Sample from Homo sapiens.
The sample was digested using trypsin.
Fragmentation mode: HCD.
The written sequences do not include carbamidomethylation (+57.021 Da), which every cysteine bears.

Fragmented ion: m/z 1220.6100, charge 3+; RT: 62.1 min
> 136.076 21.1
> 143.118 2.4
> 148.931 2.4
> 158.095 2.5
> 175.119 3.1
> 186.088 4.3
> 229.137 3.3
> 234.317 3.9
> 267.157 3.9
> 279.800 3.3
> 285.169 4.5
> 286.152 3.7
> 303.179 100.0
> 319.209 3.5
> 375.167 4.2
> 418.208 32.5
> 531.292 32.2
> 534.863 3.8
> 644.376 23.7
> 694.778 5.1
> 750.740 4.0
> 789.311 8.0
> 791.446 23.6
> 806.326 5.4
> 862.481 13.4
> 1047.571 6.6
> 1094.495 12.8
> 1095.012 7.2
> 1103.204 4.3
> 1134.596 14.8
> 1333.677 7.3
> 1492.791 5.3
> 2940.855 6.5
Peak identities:
m/z 303.179: y2
m/z 418.208: y3
m/z 531.292: y4
m/z 644.376: y5
m/z 791.446: y6
m/z 136.076: Imm-Y
m/z 1134.596: y10
m/z 862.481: y7
m/z 789.311: b8-NH3
m/z 1333.677: y12
m/z 1047.571: y9
m/z 806.326: b8
m/z 285.169: y2-H2O
m/z 186.088: internal-NA
m/z 286.152: y2-NH3
m/z 175.119: y1
m/z 158.095: y1-NH3
Candidates, best first:
- DGDYNAAVIQYLLLAEQGYEVAQSNAAFILDQR as its M+1 isotope - 85%
Chemical formula: C163H248N42O54 | Calculated monoisotopic mass: 3657.7951 Da | Backbone bonds with an ion: 11 of 32 | Source protein: Protein sel-1 homolog 1 (SEL1L, Q9UBV2) | Protein positions: 568-600 | Protein's organism: Homo sapiens | Observed mass: 3658.808 Da (M+1 peak)